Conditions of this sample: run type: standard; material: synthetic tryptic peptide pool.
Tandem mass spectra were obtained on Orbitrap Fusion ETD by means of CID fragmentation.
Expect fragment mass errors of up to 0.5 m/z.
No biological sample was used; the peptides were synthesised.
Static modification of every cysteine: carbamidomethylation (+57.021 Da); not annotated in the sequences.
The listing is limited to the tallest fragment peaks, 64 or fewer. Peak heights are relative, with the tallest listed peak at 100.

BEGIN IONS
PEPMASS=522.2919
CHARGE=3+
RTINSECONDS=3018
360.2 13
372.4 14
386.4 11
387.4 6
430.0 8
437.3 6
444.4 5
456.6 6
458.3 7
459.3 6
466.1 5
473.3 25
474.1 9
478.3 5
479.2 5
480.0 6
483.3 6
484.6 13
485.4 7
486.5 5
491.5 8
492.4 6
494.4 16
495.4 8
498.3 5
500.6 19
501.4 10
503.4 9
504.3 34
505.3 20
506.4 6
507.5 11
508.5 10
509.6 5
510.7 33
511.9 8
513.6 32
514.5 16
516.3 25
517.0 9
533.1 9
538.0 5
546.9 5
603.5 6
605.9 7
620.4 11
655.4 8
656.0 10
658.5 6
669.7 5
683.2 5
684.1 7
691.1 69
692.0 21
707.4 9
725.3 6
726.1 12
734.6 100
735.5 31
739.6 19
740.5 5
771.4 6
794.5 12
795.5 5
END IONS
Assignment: PSAVRFLSSFLQGR (0.99)
Modified residues: none | Formula: C71H113N21O19 | Theoretical neutral mass: 1563.8522 Da | Mass error: +1.1 ppm | Measured neutral mass: 1563.854 Da | Residues the ladder does not order: R5-L7, Q12-R14
Matched peaks: 360.2 y3 | 386.4 b7 2+ | 473.3 y4 | 474.1 y4 M+1 | 494.4 b5-NH3 | 605.9 y10 2+ | 620.4 y5 | 655.4 y11 2+ | 691.1 y12 2+ | 707.4 y6 | 734.6 y13 2+ | 771.4 b7 | 794.5 y7 | 795.5 y7 M+1